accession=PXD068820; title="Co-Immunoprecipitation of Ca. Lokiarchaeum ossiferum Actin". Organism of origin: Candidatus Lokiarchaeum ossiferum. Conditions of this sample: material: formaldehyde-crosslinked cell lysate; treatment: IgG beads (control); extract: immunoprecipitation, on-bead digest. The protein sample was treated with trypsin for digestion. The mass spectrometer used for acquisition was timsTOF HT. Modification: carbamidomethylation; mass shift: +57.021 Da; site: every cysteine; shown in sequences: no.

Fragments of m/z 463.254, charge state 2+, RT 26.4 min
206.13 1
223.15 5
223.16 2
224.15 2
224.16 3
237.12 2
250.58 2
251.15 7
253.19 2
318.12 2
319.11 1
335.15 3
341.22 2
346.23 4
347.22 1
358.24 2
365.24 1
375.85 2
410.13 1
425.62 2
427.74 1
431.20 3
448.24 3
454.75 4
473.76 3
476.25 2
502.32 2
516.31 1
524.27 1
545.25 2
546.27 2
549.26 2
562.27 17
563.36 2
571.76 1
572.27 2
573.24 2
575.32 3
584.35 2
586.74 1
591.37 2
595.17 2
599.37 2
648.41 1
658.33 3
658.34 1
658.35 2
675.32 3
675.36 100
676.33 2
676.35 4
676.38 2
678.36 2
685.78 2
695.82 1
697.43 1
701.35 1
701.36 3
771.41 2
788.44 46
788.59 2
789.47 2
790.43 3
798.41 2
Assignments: {"y2 +CR": 335.15, "y3 +L": 448.24, "y4 +N": 562.27, "y5 +I": 675.36, "y6 +I": 788.44, "b2 +HI": 251.15, "b5 +INL": 591.37, "y2-NH3": 318.12, "y3-NH3": 431.20, "y4-NH3": 545.25, "y5-NH3": 658.34, "y6-NH3": 771.41, "b3-H2O": 346.23, "a2": 223.15, "a5": 563.36, "precursor-NH3^2+": 454.75}
What it could be:
1) HIINLCR 0.99
PTMs: only the fixed ones
Share of listed intensity explained: 70%
From protein: NADH-quinone oxidoreductase subunit NuoE (NEF87_001207, A0ABY6HPU9)
Protein positions: 74-80
Organism: Candidatus Lokiarchaeum
Precursor neutral mass: 924.493 Da